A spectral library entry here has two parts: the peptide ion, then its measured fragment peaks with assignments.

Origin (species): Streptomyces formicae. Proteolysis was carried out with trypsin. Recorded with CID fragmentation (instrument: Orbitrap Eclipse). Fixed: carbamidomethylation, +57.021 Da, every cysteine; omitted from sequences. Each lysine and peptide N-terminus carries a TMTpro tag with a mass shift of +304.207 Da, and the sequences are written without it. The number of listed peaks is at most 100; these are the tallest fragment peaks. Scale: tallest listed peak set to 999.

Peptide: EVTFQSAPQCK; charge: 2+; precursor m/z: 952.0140
836.4530  999 y4
1067.5830  564 b7
1745.8810  338
1049.5381  304 b7-H2O
1746.8600  287
909.5150  273 b5
994.5280  228 y6
907.4850  201 y5
996.5370  201 b6
1370.7371  200 y9
1469.7820  165 y10
837.3920  156
1269.6600  130 y8
1742.8590  126
434.2420  123 b1
1747.8411  119
781.4321  117 b4
1122.5680  113 y7
533.3571  111
634.4180  109
611.3591  103 y2
1673.8530  86
1452.7070  77 b10
1068.5181  74
1292.6851  68 b9
451.3110  67 y1
1105.5851  62 y7-NH3
978.5400  61 b6-H2O
934.4410  60
1050.5851  59
1744.9410  48
933.8430  43
1743.8921  39
835.4290  37
763.5060  36
995.5490  34
889.4660  33
1039.5940  32
997.4791  32
1728.8640  31
1371.7230  30 y9 13C
943.4561  29
942.9840  28 precursor-H2O++
1123.5321  25
753.4611  24
929.0601  24
898.5100  23
1598.7330  22
898.0720  21
906.5090  21
505.3250  21 a2
881.4691  20
739.4840  20
1270.6791  20 y8 13C
406.2591  20 a1
930.0100  19
798.5430  19
1435.7161  19 b10-NH3
1727.8101  18
801.3950  17
1104.5890  17 y7-H2O
925.2730  17
799.9330  17
616.3440  16 b3-H2O
1729.8401  16
818.3710  16
921.2711  16
935.2680  15
1674.8220  15
590.3670  15
921.8220  14
1310.6521  14
782.4990  14
819.4570  14 y4-NH3
898.9600  14
1424.6600  13
1177.6990  13
1164.5980  13 b8
1178.6621  13
1730.8151  13
1021.5291  13
722.4000  13 y3-NH3
1453.6581  13
838.3500  12
1293.5701  12
1773.8330  12
1741.8730  12
1434.7500  11 b10-H2O
1066.6130  11
1048.6030  11
305.2591  11
891.4951  11 b5-H2O
726.4770  11
1309.6951  11
Conf.: almost certain